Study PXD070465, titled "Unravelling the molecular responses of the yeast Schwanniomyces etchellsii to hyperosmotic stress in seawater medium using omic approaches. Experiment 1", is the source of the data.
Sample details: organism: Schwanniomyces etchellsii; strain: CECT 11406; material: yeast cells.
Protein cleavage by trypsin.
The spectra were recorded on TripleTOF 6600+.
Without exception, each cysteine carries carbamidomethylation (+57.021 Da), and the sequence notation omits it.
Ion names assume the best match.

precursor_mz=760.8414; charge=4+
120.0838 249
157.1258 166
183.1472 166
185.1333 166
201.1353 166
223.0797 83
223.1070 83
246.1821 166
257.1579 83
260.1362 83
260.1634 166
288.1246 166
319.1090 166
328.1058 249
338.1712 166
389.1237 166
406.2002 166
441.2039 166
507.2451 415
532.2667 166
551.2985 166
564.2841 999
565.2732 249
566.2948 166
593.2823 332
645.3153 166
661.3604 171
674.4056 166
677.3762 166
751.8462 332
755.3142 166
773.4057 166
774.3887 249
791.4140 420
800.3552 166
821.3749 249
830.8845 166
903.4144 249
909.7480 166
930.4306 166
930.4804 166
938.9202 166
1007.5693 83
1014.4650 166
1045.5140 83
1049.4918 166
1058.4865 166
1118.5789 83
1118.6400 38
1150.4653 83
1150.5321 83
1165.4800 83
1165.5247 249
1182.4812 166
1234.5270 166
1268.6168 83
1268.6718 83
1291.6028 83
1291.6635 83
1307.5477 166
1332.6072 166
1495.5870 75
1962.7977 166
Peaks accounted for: y(2) at 246.1821 | b(3) at 288.1246 | internal GTC at 319.1090 | y(5) at 564.2841 | b(6) at 645.3153 | y(6) at 677.3762 | y(13) 2+ at 755.3142 | y(7)-H2O at 773.4057 | y(7)-NH3 at 774.3887 | y(7) at 791.4140 | b(15) 2+ at 830.8845 | y(8)-NH3 at 903.4144 | b(17) 2+ at 938.9202 | y(9) at 1049.4918 | b(21) 2+ at 1182.4812 | y(11)-NH3 at 1234.5270
Plausible peptides: {"TGEPLFSSHM[Oxidation]LDLSEESDEENIGTCVK": 0.90}
PTMs: oxidation on M10
Precursor mass error: +1.3 ppm
Matched intensity: 34%
Cleavages seen: 10 of 26
Precursor neutral mass: 3039.336 Da
Stretches of unproven order: T1-E3, P4-F6, S7-S14, E16-S17, G23-C25, V26-K27